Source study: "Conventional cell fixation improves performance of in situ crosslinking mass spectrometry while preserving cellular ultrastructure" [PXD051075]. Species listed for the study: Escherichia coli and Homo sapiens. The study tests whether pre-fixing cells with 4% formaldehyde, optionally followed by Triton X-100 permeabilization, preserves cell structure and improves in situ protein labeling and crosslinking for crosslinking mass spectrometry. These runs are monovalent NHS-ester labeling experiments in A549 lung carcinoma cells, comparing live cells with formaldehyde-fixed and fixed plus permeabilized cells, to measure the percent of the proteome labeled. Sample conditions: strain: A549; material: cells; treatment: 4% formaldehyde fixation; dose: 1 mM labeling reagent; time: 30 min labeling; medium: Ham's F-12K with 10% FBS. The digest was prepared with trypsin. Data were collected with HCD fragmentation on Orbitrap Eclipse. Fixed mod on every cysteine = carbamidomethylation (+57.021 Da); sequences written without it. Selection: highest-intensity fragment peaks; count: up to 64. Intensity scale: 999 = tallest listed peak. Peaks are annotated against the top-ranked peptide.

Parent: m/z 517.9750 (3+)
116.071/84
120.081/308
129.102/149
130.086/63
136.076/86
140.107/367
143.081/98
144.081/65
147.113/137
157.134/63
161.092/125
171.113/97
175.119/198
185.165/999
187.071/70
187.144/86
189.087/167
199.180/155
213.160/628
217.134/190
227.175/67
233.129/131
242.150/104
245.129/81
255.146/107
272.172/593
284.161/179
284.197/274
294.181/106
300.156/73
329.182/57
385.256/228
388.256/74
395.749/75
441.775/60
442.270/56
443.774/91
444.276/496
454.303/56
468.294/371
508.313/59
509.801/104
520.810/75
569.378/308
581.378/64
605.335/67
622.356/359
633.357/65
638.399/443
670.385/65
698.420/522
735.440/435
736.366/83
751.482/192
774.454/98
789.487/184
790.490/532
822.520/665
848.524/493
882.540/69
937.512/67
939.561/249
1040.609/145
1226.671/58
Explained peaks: {"y1": 175.119, "y2": 272.172, "y3": 385.256, "y4": 569.378, "y5": 698.420, "y6": 882.540, "y6^2+": 441.775, "y7": 939.561, "y8": 1040.609, "y8^2+": 520.810, "y10": 1226.671, "b2": 213.160, "y2-NH3": 255.146, "a2": 185.165, "internal LLG": 284.197, "internal LGE": 300.156}
Top hit: VLLGETGK(+56.03)EK(+56.03)LPR [strong, 90%]
Molecular formula: C70H122N18O21; Calculated mass: 1550.9032 Da; Precursor error: -0.0 ppm; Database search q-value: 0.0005; Protein: Small ribosomal subunit protein uS17 (RPS11, P62280); Protein positions: 23-35; Taxon: Homo sapiens; Observed mass: 1550.903 Da